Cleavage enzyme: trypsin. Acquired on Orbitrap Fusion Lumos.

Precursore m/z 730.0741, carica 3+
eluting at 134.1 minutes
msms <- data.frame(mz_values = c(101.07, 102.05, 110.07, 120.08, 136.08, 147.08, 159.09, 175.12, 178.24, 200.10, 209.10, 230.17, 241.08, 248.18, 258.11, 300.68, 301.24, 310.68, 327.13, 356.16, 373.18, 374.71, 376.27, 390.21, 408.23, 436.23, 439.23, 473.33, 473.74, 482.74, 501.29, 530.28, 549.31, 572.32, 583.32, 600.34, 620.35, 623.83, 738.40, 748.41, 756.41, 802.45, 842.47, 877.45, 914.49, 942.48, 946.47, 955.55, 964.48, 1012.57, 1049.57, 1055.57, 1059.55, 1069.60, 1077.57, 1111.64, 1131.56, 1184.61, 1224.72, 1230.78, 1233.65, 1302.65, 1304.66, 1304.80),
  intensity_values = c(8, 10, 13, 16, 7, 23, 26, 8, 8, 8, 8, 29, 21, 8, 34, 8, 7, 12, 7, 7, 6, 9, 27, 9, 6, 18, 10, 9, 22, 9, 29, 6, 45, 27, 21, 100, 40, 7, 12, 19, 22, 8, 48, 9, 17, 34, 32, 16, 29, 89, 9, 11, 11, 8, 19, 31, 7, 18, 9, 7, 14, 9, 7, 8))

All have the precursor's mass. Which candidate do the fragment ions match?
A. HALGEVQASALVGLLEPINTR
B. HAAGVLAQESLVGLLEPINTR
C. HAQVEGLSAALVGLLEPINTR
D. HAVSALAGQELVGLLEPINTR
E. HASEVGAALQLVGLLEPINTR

The peptide is HAAGVLAQESLVGLLEPINTR (B). Matched b and y ions per candidate: 14 for A, 22 for B, 15 for C, 14 for D and 14 for E.

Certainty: almost certain
Ions assigned:
101.07  Q immonium
102.05  E immonium
110.07  H immonium
175.12  y1
200.10  internal AQ
209.10  b2
258.11  internal QE
300.68  y5^2
310.68  b7^2
373.18  y3-NH3
374.71  b8^2
390.21  y3
436.23  b5
439.23  b9^2
473.74  b10-H2O^2
482.74  b10^2
530.28  b11-H2O^2
549.31  b6
583.32  y5-NH3
600.34  y5
620.35  b7
748.41  b8
842.47  y7
877.45  b9
946.47  b10-H2O
955.55  y8
964.48  b10
1012.57  y9
1049.57  a11
1059.55  b11-H2O
1077.57  b11
1111.64  y10
1224.72  y11
1233.65  b13